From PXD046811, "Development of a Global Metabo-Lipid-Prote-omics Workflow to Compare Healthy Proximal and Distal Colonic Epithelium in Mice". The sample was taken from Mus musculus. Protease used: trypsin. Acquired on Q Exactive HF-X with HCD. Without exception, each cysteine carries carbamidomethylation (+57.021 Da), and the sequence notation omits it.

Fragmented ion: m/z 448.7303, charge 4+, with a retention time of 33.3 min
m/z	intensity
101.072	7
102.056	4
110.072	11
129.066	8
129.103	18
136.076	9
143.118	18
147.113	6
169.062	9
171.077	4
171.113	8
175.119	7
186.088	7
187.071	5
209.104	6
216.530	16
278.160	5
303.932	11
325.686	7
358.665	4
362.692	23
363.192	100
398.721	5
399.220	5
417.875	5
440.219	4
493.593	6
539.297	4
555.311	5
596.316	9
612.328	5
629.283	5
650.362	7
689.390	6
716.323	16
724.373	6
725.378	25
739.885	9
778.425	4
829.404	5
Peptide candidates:
- GQGAPAREPVISSEEHK (prob. 90%)
Modified residues: none; Precursor error: +0.5 ppm; Intensity explained: 24%; Backbone bonds with an ion: 5 of 16; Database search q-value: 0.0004; From protein: Cilia- and flagella-associated protein 298 (Cfap298, Q8BL95); Precursor neutral mass: 1790.892 Da
Peak labels: {"y1 +K": 147.113, "y6": 716.323, "y6++": 358.665, "y7 +I": 829.404, "y13++": 739.885, "y13+++": 493.593, "b2 +GQ": 186.088, "y1-H2O": 129.103, "b2-NH3": 169.062, "imm. Q": 101.072, "imm. E": 102.056, "imm. H": 110.072}